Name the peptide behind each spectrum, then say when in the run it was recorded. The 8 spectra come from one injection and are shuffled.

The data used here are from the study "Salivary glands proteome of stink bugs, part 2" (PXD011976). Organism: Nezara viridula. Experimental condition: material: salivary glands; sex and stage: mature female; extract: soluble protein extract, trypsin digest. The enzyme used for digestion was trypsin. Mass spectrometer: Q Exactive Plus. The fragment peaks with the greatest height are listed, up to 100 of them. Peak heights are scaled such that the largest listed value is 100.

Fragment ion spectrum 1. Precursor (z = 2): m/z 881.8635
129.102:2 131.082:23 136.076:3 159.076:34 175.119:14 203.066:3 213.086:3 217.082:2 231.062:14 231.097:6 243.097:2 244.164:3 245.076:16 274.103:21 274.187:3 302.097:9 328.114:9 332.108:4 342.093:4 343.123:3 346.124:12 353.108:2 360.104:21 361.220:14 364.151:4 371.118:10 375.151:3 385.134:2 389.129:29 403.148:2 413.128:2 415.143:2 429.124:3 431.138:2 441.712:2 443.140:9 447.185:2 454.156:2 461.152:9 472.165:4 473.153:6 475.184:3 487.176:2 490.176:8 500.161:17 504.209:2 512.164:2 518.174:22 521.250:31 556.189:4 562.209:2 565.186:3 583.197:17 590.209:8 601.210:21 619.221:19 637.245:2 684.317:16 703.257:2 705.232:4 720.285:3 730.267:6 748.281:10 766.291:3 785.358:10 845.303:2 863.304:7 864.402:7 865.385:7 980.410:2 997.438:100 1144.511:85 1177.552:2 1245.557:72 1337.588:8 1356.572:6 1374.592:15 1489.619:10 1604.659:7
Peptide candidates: {"SADDETFDPTYC(+57.02)SVR": "99%"}
Annotated peaks:
m/z 997.438: y_8
m/z 1144.511: y_9
m/z 1245.557: y_10
m/z 159.076: b_2
m/z 521.250: y_4
m/z 389.129: b_4
m/z 131.082: a_2
m/z 518.174: b_5
m/z 274.103: b_3
m/z 601.210: b_6-H2O
m/z 360.104: int(DDE)
m/z 619.221: b_6
m/z 500.161: b_5-H2O
m/z 245.076: int(DE)
m/z 684.317: y_5
m/z 1374.592: y_11
m/z 175.119: y_1
m/z 361.220: y_3
m/z 231.062: int(DD)
m/z 346.124: int(DET)
m/z 1489.619: y_12
m/z 785.358: y_6
m/z 748.281: b_7-H2O
m/z 371.118: b_4-H2O
m/z 461.152: int(DDET)
m/z 328.114: int(DET-H2O)
m/z 302.097: int(ADD)
m/z 490.176: a_5
m/z 864.402: y_7-H2O
m/z 865.385: y_7-NH3
m/z 863.304: b_8-H2O
m/z 1604.659: y_13
m/z 231.097: int(ET)
m/z 1356.572: y_11-H2O
m/z 364.151: int(TFD)
m/z 342.093: int(DDE-H2O)
m/z 274.187: y_2
m/z 136.076: imm. Y
m/z 766.291: b_7
m/z 213.086: int(DP)
m/z 203.066: int(DD-CO)
m/z 980.410: y_8-NH3
m/z 441.712: y_7(2+)
m/z 431.138: int(ADDE)
m/z 217.082: int(DE-CO)
Retention time: 27.6 min

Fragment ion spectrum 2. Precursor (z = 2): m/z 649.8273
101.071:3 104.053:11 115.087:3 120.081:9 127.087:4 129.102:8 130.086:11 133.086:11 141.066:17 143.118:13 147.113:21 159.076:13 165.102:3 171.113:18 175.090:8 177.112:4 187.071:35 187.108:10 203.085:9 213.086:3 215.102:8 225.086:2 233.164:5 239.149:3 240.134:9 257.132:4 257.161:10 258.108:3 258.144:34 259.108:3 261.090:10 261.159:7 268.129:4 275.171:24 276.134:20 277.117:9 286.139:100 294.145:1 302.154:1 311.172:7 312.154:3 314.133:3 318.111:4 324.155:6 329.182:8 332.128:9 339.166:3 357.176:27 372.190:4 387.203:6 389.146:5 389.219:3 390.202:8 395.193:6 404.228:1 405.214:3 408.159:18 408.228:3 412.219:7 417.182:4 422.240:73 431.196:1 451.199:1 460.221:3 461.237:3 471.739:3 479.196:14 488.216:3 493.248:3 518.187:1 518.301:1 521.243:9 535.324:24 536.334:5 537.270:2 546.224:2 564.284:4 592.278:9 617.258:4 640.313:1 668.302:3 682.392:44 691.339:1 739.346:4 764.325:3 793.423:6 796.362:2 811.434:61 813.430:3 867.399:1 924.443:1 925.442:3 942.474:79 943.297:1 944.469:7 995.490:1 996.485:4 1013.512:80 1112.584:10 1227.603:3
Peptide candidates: {"ADVAMEFIFQK": "99%"}
Annotated peaks:
m/z 286.139: b_3
m/z 1013.512: y_8
m/z 942.474: y_7
m/z 422.240: y_3
m/z 811.434: y_6
m/z 682.392: y_5
m/z 187.071: b_2
m/z 258.144: a_3
m/z 357.176: b_4
m/z 535.324: y_4
m/z 275.171: y_2
m/z 147.113: y_1
m/z 276.134: int(FQ)
m/z 171.113: int(VA)
m/z 408.159: int(MEF)
m/z 479.196: int(AMEF)
m/z 159.076: a_2
m/z 143.118: int(VA-CO)
m/z 130.086: y_1-NH3
m/z 104.053: imm. M
m/z 257.161: y_2-H2O
m/z 261.090: int(ME)
m/z 1112.584: y_9
m/z 187.108: int(DV-CO)
m/z 120.081: imm. F
m/z 332.128: int(AME)
m/z 277.117: int(EF)
m/z 521.243: int(MEFI)
m/z 203.085: int(AM)
m/z 329.182: a_4
m/z 390.202: int(EFI)
m/z 175.090: int(AM-CO)
m/z 215.102: int(DV)
m/z 129.102: y_1-H2O
m/z 261.159: int(FI)
m/z 793.423: y_6-H2O
m/z 233.164: int(FI-CO)
m/z 372.190: int(EFI-H2O)
m/z 268.129: b_3-H2O
m/z 617.258: b_6
m/z 417.182: int(DVAM)
m/z 996.485: y_8-NH3
m/z 405.214: y_3-NH3
m/z 488.216: b_5
m/z 925.442: y_7-NH3
m/z 389.219: int(IFQ)
m/z 259.108: int(EF-H2O)
m/z 339.166: b_4-H2O
m/z 460.221: a_5
m/z 408.228: int(FIF)
m/z 764.325: b_7
m/z 101.071: imm. Q
m/z 471.739: y_7(2+)
m/z 1227.603: y_10
m/z 537.270: int(EFIF)
m/z 404.228: y_3-H2O
m/z 431.196: int(VAME)
m/z 302.154: int(VAM)
m/z 518.301: y_4-NH3
Retention time: 46.2 min

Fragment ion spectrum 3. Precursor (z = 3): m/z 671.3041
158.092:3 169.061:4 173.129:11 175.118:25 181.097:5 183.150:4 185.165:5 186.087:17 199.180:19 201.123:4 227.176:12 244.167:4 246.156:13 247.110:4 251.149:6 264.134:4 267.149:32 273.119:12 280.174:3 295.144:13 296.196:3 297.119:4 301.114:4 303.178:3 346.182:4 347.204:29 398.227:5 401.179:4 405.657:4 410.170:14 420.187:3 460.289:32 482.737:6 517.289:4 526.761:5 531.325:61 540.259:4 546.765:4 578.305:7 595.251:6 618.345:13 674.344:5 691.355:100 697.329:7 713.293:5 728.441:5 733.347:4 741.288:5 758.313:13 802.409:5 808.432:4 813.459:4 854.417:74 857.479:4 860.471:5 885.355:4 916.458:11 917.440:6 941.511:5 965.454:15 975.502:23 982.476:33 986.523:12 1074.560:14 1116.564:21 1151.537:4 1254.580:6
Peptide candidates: {"FFDANYSGQQYC(+57.02)ALTAR": "99%"}
Annotated peaks:
m/z 691.355: y_6
m/z 854.417: y_7
m/z 531.325: y_5
m/z 982.476: y_8
m/z 460.289: y_4
m/z 267.149: a_2
m/z 347.204: y_3
m/z 175.118: y_1
m/z 186.087: int(AN)
m/z 965.454: y_8-NH3
m/z 410.170: b_3
m/z 758.313: b_6
m/z 295.144: b_2
m/z 246.156: y_2
m/z 273.119: int(SGQ)
m/z 595.251: b_5
m/z 1254.580: y_11
m/z 482.737: y_8-H2O(2+)
m/z 741.288: b_6-NH3
m/z 346.182: y_6(2+)
m/z 301.114: int(DAN)
m/z 546.765: y_9-H2O(2+)
m/z 401.179: int(SGQQ)
m/z 158.092: y_1-NH3
m/z 420.187: int(QQY)
Retention time: 36.2 min

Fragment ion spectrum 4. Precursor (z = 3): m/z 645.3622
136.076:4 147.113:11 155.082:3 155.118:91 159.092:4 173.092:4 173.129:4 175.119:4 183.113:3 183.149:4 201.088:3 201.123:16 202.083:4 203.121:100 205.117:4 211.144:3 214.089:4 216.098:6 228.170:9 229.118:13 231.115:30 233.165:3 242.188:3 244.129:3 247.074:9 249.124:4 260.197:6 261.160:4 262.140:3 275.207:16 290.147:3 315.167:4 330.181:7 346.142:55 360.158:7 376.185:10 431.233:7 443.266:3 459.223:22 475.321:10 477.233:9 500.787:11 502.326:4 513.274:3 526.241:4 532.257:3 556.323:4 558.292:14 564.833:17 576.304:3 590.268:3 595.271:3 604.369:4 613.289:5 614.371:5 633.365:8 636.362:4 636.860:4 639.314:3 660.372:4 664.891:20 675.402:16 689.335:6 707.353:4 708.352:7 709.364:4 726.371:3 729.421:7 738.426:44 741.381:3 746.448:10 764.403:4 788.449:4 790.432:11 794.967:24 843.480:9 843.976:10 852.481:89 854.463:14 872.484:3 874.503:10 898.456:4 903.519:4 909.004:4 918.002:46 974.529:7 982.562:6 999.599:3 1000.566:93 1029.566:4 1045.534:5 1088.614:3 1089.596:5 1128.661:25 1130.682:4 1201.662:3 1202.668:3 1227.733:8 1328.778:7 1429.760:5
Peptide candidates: {"VMDLFTVKPIDAESIKK": "99%"}
Annotated peaks:
m/z 203.121: a_2
m/z 1000.566: y_9
m/z 852.481: y_15(2+)
m/z 346.142: b_3
m/z 918.002: y_16(2+)
m/z 738.426: y_13(2+)
m/z 231.115: b_2
m/z 1128.661: y_10
m/z 794.967: y_14(2+)
m/z 459.223: b_4
m/z 664.891: y_12(2+)
m/z 564.833: y_10(2+)
m/z 275.207: y_2
m/z 675.402: y_6
m/z 201.123: int(TV)
m/z 229.118: int(DL)
m/z 147.113: y_1
m/z 500.787: y_9(2+)
m/z 790.432: y_7
m/z 475.321: y_4
m/z 843.976: y_15-NH3(2+)
m/z 376.185: int(DLF)
m/z 247.074: int(MD)
m/z 477.233: int(DLFT)
m/z 843.480: y_15-H2O(2+)
m/z 228.170: int(VK)
m/z 1227.733: y_11
m/z 431.233: a_4
m/z 360.158: int(MDL)
m/z 729.421: y_13-H2O(2+)
m/z 1328.778: y_12
m/z 689.335: b_6-H2O
m/z 982.562: y_9-H2O
m/z 614.371: y_11(2+)
m/z 183.149: int(PI-CO)
m/z 903.519: y_8
m/z 909.004: y_16-H2O(2+)
m/z 173.092: int(AE-CO)
m/z 556.323: y_10-NH3(2+)
m/z 249.124: int(FT)
m/z 261.160: int(LF)
m/z 604.369: y_5
m/z 173.129: int(TV-CO)
m/z 201.088: int(AE)
m/z 233.165: int(LF-CO)
m/z 242.188: int(IK)
m/z 211.144: int(PI)
m/z 183.113: int(TV-H2O)
Retention time: 39.4 min

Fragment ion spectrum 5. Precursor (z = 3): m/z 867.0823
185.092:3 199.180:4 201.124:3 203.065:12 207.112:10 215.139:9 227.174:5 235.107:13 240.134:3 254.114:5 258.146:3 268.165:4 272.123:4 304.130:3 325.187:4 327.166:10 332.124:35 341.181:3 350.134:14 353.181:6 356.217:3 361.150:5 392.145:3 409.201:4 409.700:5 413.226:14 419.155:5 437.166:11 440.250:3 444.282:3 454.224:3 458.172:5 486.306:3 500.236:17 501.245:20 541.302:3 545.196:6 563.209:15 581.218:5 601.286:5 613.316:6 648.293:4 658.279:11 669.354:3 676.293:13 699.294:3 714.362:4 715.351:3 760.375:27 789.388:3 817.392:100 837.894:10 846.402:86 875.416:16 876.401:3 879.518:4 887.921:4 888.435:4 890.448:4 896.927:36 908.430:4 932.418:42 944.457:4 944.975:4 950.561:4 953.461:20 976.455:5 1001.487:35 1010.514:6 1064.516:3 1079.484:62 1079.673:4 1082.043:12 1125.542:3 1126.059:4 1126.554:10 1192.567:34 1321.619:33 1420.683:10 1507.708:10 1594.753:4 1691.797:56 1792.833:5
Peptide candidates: {"DSFSGSILTPSSVEIFDGPSYTHR": "99%"}
Annotated peaks:
m/z 817.392: y_7
m/z 846.402: y_15(2+)
m/z 1079.484: y_9
m/z 1691.797: y_15
m/z 932.418: y_8
m/z 896.927: y_16(2+)
m/z 1001.487: y_18-NH3(2+)
m/z 332.124: b_3-H2O
m/z 1192.567: y_10
m/z 1321.619: y_11
m/z 760.375: y_6
m/z 953.461: y_17(2+)
m/z 500.236: int(PSSVE)
m/z 563.209: b_6-H2O
m/z 413.226: y_3
m/z 350.134: b_3
m/z 235.107: int(SF)
m/z 676.293: b_7-H2O
m/z 1082.043: y_20(2+)
m/z 203.065: b_2
m/z 437.166: b_4
m/z 1507.708: y_13
m/z 1420.683: y_12
m/z 837.894: y_15-NH3(2+)
m/z 207.112: int(SF-CO)
m/z 215.139: int(LT)
m/z 613.316: int(PSSVEI)
m/z 419.155: b_4-H2O
m/z 1792.833: y_16
m/z 227.174: int(IL)
m/z 581.218: b_6
m/z 254.114: int(PSS-H2O)
m/z 908.430: b_9
m/z 272.123: int(PSS)
m/z 409.201: y_7(2+)
m/z 944.457: y_17-H2O(2+)
m/z 1594.753: y_14
m/z 199.180: int(IL-CO)
m/z 887.921: y_16-H2O(2+)
m/z 258.146: int(GSI)
m/z 1125.542: y_21(2+)
m/z 201.124: int(SI)
m/z 789.388: b_8-H2O
m/z 185.092: int(PS)
m/z 240.134: int(GSI-H2O)
Retention time: 48.6 min

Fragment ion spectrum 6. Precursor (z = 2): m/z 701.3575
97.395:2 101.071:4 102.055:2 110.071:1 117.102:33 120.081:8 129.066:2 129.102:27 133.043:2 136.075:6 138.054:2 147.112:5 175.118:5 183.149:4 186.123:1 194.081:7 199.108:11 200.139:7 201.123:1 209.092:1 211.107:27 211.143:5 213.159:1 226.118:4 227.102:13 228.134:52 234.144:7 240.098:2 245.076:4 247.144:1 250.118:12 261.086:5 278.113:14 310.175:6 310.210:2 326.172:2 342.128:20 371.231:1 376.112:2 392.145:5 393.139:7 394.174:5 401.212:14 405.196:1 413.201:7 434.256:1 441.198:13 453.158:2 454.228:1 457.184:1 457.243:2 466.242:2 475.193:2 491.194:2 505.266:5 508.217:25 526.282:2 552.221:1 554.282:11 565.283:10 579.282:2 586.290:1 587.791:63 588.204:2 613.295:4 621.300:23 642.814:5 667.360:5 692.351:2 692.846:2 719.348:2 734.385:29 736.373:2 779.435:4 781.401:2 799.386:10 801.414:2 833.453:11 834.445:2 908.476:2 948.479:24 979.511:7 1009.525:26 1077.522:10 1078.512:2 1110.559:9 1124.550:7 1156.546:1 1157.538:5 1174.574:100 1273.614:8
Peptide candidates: {"VQPEDVLINC(+57.02)SK": "99%"}
Annotated peaks:
m/z 1174.574: y_10
m/z 587.791: y_10(2+)
m/z 228.134: b_2
m/z 734.385: y_6
m/z 129.102: y_1-H2O
m/z 211.107: b_2-NH3
m/z 508.217: y_4
m/z 948.479: y_8
m/z 621.300: y_5
m/z 342.128: int(PED)
m/z 227.102: int(PE)
m/z 441.198: int(PEDV)
m/z 554.282: int(PEDVL)
m/z 833.453: y_7
m/z 199.108: int(PE-CO)
m/z 1077.522: y_9
m/z 200.139: a_2
m/z 234.144: y_2
m/z 642.814: y_11-H2O(2+)
m/z 394.174: y_3
m/z 667.360: int(PEDVLI)
m/z 147.112: y_1
m/z 1157.538: y_10-NH3
m/z 245.076: int(ED)
m/z 226.118: int(QP)
m/z 101.071: imm. Q
m/z 491.194: y_4-NH3
m/z 781.401: b_7
m/z 692.846: parent-NH3(2+)
m/z 102.055: imm. E
m/z 475.193: int(INC(+57.02)S)
m/z 133.043: imm. C(cam)
m/z 579.282: y_10-NH3(2+)
m/z 692.351: parent-H2O(2+)
m/z 454.228: b_4
m/z 213.159: int(VL)
m/z 209.092: int(PE-H2O)
Retention time: 28.4 min

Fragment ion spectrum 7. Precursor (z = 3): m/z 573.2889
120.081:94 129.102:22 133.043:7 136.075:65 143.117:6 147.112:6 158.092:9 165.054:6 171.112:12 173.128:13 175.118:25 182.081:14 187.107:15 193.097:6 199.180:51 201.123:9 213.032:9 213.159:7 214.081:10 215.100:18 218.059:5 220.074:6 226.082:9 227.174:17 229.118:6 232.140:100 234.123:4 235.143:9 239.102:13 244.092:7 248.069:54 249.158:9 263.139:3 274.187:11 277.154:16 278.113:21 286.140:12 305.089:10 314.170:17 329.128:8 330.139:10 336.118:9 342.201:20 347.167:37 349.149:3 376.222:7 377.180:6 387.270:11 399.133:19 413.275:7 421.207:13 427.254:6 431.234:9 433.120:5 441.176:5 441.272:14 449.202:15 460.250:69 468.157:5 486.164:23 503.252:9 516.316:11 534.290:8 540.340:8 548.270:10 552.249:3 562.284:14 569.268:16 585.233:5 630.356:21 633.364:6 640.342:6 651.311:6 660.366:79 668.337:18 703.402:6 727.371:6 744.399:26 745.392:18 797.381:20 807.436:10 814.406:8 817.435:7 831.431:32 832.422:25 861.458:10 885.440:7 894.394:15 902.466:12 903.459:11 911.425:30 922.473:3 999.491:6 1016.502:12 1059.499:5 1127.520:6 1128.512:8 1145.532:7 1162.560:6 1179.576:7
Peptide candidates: {"KYNYVENFSLIDGR": "99%"}
Annotated peaks:
m/z 232.140: y_2
m/z 120.081: imm. F
m/z 660.366: y_6
m/z 460.250: y_4
m/z 136.075: imm. Y
m/z 199.180: int(LI-CO)
m/z 347.167: y_3
m/z 911.425: b_7
m/z 175.118: y_1
m/z 278.113: int(YN)
m/z 797.381: b_6
m/z 342.201: int(LID)
m/z 668.337: b_5
m/z 227.174: int(LI)
m/z 569.268: b_4
m/z 894.394: b_7-NH3
m/z 173.128: int(SL-CO)
m/z 286.140: int(IDG)
m/z 903.459: y_8-H2O
m/z 330.139: y_3-NH3
m/z 807.436: y_7
m/z 235.143: int(YV-CO)
m/z 158.092: y_1-NH3
m/z 226.082: int(EN-H2O)
m/z 201.123: int(SL)
m/z 244.092: int(EN)
m/z 1145.532: b_9
m/z 377.180: int(NYV)
m/z 229.118: int(VE)
m/z 1127.520: b_9-H2O
m/z 651.311: b_5-NH3
m/z 640.342: a_5
m/z 441.176: int(YNY)
m/z 263.139: int(YV)
m/z 349.149: int(NFS)
m/z 552.249: b_4-NH3
Retention time: 37.5 min

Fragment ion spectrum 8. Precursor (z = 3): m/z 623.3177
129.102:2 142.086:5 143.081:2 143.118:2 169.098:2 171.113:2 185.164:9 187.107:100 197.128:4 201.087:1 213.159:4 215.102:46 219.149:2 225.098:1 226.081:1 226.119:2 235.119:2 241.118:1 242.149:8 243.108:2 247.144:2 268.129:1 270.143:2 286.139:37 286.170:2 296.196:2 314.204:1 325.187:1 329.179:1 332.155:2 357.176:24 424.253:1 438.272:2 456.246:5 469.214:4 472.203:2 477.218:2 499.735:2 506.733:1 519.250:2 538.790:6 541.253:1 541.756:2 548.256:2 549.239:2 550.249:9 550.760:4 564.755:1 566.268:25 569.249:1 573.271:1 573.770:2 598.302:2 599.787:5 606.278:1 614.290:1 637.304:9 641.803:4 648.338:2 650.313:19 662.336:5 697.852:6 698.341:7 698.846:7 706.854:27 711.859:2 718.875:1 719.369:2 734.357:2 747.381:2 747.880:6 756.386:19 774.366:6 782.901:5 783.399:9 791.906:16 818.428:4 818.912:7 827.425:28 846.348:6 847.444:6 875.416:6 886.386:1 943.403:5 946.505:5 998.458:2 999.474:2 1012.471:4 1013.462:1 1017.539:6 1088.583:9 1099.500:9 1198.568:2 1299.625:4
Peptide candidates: {"DVAAVLTVSHTHAPHNQA": "99%"}
Annotated peaks:
m/z 187.107: a_2
m/z 215.102: b_2
m/z 286.139: b_3
m/z 827.425: y_16(2+)
m/z 706.854: y_13(2+)
m/z 566.268: y_5
m/z 357.176: b_4
m/z 650.313: y_12(2+)
m/z 756.386: y_14(2+)
m/z 791.906: y_15(2+)
m/z 783.399: y_15-NH3(2+)
m/z 1099.500: y_10
m/z 637.304: y_6
m/z 185.164: int(VL-CO)
m/z 550.249: y_10(2+)
m/z 242.149: int(VAA)
m/z 698.846: y_13-NH3(2+)+i
m/z 818.912: y_16-NH3(2+)
m/z 698.341: y_13-NH3(2+)
m/z 538.790: b_11-H2O(2+)
m/z 697.852: y_13-H2O(2+)
m/z 875.416: y_8
m/z 774.366: y_7
m/z 747.880: y_14-NH3(2+)
m/z 599.787: y_11(2+)
m/z 456.246: b_5
m/z 782.901: y_15-H2O(2+)
m/z 1012.471: y_9
m/z 1299.625: y_12
m/z 641.803: y_12-NH3(2+)
m/z 469.214: y_4
m/z 213.159: int(VL)
m/z 747.381: y_14-H2O(2+)
m/z 477.218: int(PHNQ)
m/z 332.155: y_3
m/z 235.119: int(PH)
m/z 549.239: y_5-NH3
m/z 243.108: int(NQ)
m/z 171.113: int(VA)
m/z 143.118: int(VA-CO)
m/z 1198.568: y_11
m/z 169.098: int(AP)
m/z 143.081: int(AA)
m/z 225.098: int(SH)
m/z 541.253: y_10-H2O(2+)
m/z 506.733: y_9(2+)
m/z 201.087: y_2-NH3
m/z 268.129: b_3-H2O
m/z 329.179: a_4
Retention time: 23.7 min